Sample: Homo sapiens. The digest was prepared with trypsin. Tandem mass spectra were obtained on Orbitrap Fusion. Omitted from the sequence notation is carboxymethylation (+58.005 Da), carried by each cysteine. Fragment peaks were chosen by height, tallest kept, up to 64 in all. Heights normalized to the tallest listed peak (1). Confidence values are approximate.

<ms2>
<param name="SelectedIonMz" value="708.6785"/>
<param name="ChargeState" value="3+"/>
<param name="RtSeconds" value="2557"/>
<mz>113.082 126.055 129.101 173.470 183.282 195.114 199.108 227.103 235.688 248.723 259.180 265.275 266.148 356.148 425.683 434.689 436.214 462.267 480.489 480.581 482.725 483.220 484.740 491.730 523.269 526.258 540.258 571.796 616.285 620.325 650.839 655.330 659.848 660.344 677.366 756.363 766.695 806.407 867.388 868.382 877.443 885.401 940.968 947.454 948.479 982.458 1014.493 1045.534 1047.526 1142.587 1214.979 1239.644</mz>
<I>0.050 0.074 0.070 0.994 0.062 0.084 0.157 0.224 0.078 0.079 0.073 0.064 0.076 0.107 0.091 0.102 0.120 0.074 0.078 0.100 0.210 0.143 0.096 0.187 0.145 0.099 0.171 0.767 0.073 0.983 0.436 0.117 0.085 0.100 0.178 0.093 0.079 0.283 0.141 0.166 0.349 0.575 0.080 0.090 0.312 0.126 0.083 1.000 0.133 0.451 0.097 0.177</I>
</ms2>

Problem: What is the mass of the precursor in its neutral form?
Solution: The value is 2123.014 Da, the product of (m/z − 1.00728) and 3.

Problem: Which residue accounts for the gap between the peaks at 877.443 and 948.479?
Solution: Gap 71.036: alanine (A), residue mass 71.037.

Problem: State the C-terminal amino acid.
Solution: R (arginine).

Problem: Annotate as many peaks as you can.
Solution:
y(4) 462.267
y(6) 677.366
y(7) 806.407
y(8) 877.443
y(9) 948.479
y(10) 1045.534
y(10)++ 523.269
y(11) 1142.587
y(11)++ 571.796
y(12) 1239.644
y(12)++ 620.325
b(2) 227.103
b(3) 356.148
b(8) 885.401
b(9) 982.458
b(9)++ 491.730
b(10)++ 540.258
y(18)-NH3++ 940.968
b(8)-H2O 867.388
b(8)-NH3 868.382
b(8)-NH3++ 434.689
b(9)-H2O++ 482.725
b(9)-NH3++ 483.220
a(2) 199.108
int(PP) 195.114

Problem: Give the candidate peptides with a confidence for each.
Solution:
  PEEEKGSQPPPAAESQSSLR (prob. 0.99)

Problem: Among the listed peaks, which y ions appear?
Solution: y4, y6, y7, y8, y9, y10, y11 and y12.

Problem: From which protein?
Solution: Band 4.1-like protein 2 (EPB41L2, O43491), residues 41 to 60.